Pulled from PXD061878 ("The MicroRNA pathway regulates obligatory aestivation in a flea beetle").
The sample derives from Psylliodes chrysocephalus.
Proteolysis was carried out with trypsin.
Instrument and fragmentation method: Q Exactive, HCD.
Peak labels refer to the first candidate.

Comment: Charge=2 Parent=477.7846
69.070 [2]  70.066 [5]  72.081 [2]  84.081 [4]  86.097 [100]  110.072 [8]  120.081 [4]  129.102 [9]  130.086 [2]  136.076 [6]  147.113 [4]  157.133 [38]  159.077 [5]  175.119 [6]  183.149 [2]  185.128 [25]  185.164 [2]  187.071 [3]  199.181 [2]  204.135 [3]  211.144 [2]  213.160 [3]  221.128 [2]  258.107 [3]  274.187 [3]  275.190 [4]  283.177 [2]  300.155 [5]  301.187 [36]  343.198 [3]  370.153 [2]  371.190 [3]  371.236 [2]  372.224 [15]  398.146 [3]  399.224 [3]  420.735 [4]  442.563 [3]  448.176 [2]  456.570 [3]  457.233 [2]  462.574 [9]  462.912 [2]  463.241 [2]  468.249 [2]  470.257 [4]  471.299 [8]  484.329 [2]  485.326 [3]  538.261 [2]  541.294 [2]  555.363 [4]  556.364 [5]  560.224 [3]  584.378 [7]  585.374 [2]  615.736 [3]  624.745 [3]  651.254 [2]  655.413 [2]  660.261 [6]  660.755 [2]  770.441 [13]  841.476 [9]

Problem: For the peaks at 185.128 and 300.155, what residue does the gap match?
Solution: The match is asparagine (N) with deamidation: gap 115.027, residue mass 115.027.

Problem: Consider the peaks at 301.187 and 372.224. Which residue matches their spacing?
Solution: Measured gap 71.037 versus residue mass 71.037: a match to alanine (A).

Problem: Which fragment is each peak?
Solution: 70.066 (imm(P)), 72.081 (imm(V)), 84.081 (imm(K-NH3)), 86.097 (imm(L/I)), 129.102 (y1-H2O), 130.086 (y1-NH3), 147.113 (y1), 157.133 (a2), 159.077 (AN(+0.98)-CO internal), 185.128 (b2), 185.164 (IV-CO internal), 187.071 (AN(+0.98) internal), 204.135 (y2), 213.160 (IV internal), 258.107 (AN(+0.98)A internal), 283.177 (y3-H2O), 300.155 (b3), 301.187 (y3), 343.198 (a4), 371.190 (b4), 372.224 (y4), 399.224 (N(+0.98)AIV internal), 584.378 (y6), 655.413 (y7), 770.441 (y8), 841.476 (y9)

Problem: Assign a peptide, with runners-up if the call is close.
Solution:
1) IAN(+0.98)AIVAPGK (very high)

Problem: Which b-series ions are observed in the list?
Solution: b2, b3 and b4.

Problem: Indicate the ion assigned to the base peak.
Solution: m/z 86.097 is identified as imm(L/I), representing the immonium ion of leucine or isoleucine.

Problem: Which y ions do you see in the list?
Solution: y1, y2, y3, y4, y6, y7, y8 and y9.

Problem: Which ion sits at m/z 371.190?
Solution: The signal at m/z 371.190 corresponds to b4, namely the first 4 residues (IANA), charge 1+.